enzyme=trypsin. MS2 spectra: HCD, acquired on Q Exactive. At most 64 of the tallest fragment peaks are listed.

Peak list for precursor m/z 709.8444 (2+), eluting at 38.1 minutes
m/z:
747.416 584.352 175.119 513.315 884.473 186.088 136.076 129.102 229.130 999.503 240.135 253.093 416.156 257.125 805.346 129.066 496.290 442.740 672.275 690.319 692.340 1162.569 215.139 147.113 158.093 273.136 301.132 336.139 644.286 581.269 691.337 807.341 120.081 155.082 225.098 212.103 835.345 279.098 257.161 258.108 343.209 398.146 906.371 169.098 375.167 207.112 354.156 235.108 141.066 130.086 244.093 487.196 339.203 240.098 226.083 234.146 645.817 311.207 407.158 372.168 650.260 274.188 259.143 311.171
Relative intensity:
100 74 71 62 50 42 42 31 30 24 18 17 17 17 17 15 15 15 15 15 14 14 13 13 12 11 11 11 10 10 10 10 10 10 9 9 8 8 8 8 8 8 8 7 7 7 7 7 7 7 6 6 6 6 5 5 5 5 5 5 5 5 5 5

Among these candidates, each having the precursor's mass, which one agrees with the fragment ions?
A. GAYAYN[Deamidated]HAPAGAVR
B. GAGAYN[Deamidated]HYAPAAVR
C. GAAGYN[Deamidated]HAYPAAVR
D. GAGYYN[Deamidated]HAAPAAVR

Answer: B (GAGAYN[Deamidated]HYAPAAVR).

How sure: 99%
Marked peaks:
m/z 747.42: y7
m/z 584.35: y6
m/z 175.12: y1
m/z 513.32: y5
m/z 884.47: y8
m/z 186.09: b3
m/z 136.08: Imm-Y
m/z 229.13: a4
m/z 999.50: y9
m/z 240.14: int(APA)
m/z 253.09: int(N[Deamidated]H)
m/z 416.16: int(YN[Deamidated]H)
m/z 257.13: b4
m/z 129.07: b2
m/z 496.29: y5-NH3
m/z 442.74: y8^2
m/z 672.28: b7
m/z 1162.57: y10
m/z 158.09: a3
m/z 273.14: int(HY-CO)
m/z 301.13: int(HY)
m/z 807.34: a8
m/z 225.10: int(N[Deamidated]H-CO)
m/z 835.35: b8
m/z 279.10: int(YN[Deamidated])
m/z 257.16: y2-NH3
m/z 906.37: b9
m/z 169.10: int(AP)
m/z 207.11: int(AY-CO)
m/z 235.11: int(AY)
m/z 487.20: int(AYN[Deamidated]H)
m/z 339.20: int(PAAV)
m/z 645.82: y12^2
m/z 407.16: int(GAYN[Deamidated])
m/z 372.17: int(HYA)
m/z 274.19: y2
m/z 311.17: int(APAA)